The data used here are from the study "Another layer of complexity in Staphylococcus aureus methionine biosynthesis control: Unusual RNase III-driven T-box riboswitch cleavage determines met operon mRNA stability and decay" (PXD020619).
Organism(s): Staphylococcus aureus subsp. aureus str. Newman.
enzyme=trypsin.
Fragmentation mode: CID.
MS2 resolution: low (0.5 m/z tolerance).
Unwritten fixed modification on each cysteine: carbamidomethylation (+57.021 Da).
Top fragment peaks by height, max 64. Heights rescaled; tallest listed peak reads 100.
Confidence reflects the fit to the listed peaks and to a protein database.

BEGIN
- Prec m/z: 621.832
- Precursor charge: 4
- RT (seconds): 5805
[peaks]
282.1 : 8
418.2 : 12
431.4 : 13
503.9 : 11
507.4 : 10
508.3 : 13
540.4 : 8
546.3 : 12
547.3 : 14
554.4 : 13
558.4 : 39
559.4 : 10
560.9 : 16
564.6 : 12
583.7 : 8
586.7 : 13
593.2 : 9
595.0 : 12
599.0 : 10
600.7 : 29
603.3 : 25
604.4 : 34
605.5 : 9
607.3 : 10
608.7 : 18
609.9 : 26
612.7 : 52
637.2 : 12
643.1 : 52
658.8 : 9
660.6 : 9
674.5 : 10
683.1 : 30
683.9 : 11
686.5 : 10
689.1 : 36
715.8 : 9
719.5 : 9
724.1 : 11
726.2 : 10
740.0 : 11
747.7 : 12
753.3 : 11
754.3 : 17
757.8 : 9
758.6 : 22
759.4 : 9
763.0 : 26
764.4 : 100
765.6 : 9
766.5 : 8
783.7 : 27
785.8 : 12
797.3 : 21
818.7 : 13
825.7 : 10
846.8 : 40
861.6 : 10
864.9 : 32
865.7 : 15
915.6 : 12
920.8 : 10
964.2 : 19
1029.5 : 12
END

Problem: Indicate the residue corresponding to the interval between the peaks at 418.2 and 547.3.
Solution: A gap of 129.1 fits glutamate (E), residue mass 129.0.

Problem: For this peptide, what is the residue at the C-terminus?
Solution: R, arginine.

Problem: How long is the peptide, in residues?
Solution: It has 21 residues.

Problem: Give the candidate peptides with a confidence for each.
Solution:
* GK[Label:13C(6)15N(2)]NIHPTYSLEEFVNSLEK[Label:13C(6)15N(2)]PR[Label:13C(6)15N(4)] - 99%

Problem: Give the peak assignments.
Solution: 282.1 -> y(2)+, 418.2 -> y(3)+, 547.3 -> y(4)+, 660.6 -> y(5)+, 861.6 -> y(7)+, 431.4 -> y(7)++, 740.0 -> y(12)++, 783.7 -> y(13)++, 864.9 -> y(14)++, 915.6 -> y(15)++, 964.2 -> y(16)++, 643.1 -> y(16)+++, 764.4 -> y(19)+++, 558.4 -> b(5)+, 503.9 -> b(9)++, 763.0 -> b(13)++, 540.4 -> b(5)-H2O+, 689.1 -> b(12)++ or y(17)+++, 559.4 -> b(5)+ isotope

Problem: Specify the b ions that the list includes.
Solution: b5, b9 and b13.